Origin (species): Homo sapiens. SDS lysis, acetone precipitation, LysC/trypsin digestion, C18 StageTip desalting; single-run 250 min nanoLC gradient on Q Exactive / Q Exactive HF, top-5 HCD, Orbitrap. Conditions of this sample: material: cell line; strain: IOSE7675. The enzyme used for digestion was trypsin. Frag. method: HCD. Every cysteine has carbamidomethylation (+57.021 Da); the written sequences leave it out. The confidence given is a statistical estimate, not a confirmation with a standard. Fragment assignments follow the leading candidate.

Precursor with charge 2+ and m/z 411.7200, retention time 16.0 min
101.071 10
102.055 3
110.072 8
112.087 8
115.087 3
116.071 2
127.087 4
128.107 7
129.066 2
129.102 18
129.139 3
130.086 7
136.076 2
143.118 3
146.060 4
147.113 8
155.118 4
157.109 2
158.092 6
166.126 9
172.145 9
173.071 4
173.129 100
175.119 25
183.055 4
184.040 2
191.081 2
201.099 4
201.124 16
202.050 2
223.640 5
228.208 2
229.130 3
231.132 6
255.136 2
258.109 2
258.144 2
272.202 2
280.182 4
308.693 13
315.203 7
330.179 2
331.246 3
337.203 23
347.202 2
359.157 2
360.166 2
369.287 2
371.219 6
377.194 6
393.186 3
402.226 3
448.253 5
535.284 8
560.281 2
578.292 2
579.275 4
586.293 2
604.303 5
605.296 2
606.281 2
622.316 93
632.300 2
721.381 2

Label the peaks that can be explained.
175.119 (y1 +R) | 347.202 (y3 +TA) | 448.253 (y4 +T) | 535.284 (y5 +S) | 622.316 (y6 +S) | 721.381 (y7 +V) | 201.124 (b2 +TV) | 157.109 (y1-H2O) | 158.092 (y1-NH3) | 229.130 (y2-NH3) | 330.179 (y3-NH3) | 604.303 (y6-H2O) | 173.129 (a2) | 112.087 (imm. R-NH3)

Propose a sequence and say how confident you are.
TVSSTTAR
Assignment confidence: almost certain

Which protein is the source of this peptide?
Disks large-associated protein 5 (DLGAP5, Q15398), residues 219 to 226.